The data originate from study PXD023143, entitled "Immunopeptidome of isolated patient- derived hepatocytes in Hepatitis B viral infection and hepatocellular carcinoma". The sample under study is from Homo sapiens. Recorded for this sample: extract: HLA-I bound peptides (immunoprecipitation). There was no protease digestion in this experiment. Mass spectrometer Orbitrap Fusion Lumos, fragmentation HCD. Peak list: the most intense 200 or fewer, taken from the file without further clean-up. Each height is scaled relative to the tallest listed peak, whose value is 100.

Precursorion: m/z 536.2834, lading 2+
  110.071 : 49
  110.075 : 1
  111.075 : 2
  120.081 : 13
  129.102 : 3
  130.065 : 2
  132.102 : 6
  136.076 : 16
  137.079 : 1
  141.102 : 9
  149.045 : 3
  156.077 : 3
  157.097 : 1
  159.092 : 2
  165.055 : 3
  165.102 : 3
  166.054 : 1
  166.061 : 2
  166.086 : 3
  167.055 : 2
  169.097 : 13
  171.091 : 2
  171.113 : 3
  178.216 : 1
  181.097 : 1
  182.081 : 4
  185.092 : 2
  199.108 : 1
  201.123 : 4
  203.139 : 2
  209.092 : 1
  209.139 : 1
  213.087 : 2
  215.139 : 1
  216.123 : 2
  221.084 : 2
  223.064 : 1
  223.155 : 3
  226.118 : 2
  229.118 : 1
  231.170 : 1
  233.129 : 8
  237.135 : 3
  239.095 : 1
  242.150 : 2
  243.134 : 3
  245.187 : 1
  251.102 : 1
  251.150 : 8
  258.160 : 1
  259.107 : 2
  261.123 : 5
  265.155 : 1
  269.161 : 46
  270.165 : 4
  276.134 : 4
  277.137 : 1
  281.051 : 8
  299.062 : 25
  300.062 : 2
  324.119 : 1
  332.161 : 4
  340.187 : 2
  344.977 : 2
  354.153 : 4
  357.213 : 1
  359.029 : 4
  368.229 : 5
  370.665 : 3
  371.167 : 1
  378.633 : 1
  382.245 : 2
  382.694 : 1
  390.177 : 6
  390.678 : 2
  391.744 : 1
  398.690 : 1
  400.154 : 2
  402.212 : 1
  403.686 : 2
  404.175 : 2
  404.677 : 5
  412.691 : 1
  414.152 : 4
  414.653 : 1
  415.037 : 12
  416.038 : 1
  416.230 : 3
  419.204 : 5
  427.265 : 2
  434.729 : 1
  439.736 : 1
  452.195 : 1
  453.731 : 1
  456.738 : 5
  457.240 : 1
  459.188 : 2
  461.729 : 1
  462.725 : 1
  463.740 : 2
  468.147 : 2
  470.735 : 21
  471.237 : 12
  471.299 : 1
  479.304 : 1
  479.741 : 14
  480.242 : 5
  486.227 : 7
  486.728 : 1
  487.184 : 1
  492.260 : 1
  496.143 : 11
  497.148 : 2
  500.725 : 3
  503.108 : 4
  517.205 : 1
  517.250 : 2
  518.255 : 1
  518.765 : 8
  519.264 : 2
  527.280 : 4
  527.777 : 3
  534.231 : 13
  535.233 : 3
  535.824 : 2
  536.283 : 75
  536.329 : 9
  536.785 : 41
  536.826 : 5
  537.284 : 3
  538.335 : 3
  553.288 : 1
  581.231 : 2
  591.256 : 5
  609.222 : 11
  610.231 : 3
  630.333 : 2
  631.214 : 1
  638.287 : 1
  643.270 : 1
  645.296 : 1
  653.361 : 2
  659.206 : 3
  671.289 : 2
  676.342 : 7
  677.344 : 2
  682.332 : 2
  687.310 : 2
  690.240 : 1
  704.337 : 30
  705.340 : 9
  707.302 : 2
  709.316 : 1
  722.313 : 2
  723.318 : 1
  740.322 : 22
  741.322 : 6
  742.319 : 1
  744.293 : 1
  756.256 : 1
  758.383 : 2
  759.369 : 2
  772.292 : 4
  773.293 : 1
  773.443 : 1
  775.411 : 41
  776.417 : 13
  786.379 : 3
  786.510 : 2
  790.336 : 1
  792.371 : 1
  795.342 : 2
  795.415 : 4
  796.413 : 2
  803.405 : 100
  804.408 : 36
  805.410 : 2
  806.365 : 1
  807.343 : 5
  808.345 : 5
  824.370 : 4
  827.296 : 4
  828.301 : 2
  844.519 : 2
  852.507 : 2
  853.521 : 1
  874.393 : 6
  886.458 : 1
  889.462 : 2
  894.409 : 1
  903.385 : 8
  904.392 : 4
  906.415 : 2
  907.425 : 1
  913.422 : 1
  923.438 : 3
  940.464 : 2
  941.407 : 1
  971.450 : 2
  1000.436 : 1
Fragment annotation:
y1: 132.102
y2: 269.161
y3: 368.229
y5: 538.335
y6: 653.361
b3: 419.204
b4: 534.231
b5: 591.256
b6: 704.337
b7: 803.405
b8: 940.464
b8++: 470.735
y2-H2O: 251.150
b4-NH3: 517.205
b4-NH3++: 259.107
b6-NH3: 687.310
b7-NH3: 786.379
b8-NH3: 923.438
b8-H2O++: 461.729
a6: 676.342
a7: 775.411
p-H2O++: 527.280
p++: 536.283
GL internal: 171.113
VH-CO internal: 209.139
VH internal: 237.135
immonium H: 110.071
immonium F: 120.081
immonium H M+1: 111.075
y2 M+1: 270.165
b8++ M+1: 471.237
p-H2O++ M+1: 527.777
b4 M+1: 535.233
p++ M+1: 536.785
p++ M+2: 537.284
a6 M+1: 677.344
b6 M+1: 705.340
a7 M+1: 776.417
b7 M+1: 804.408
b7 M+2: 805.410
Proposed peptide: RFDDGLVHL (99%)
Mods: none; Formula: C48H74N14O14; Calculated monoisotopic mass: 1070.5509 Da; Species: Homo sapiens